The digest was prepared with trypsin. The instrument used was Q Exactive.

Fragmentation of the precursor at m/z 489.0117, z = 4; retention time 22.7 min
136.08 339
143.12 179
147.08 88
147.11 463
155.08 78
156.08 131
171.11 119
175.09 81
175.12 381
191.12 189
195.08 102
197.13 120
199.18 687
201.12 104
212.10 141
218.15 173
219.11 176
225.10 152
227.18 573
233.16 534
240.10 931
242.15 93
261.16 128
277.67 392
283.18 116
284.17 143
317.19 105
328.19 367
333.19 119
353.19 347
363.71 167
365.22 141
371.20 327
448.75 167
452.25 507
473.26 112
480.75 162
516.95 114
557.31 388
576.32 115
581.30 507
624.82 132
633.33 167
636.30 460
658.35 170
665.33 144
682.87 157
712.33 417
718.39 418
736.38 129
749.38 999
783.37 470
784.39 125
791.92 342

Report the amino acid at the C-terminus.
Lysine, written K.

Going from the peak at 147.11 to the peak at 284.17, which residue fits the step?
For a gap of 137.06, the match is histidine (H), with residue mass 137.06.

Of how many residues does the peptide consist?
Residues: 17.

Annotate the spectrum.
b2-H2O 240.10, y1 147.11, y13++ 718.39, y5 557.31, b3-H2O 353.19, b14++ 791.92, y3 371.20, y6 658.35, y11++ 633.33, y12++ 682.87, y2 284.17, y11-NH3++ 624.82, b7-H2O 784.39, y10++ 576.32

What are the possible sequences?
EQLFAVNHDKLTSVSHK 0.99

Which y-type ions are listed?
y1, y2, y3, y5, y6, y10, y11, y12 and y13.

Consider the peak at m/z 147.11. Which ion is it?
The identity of the m/z 147.11 peak is y1: the last residue (K), charge 1+.

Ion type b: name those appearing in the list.
b14.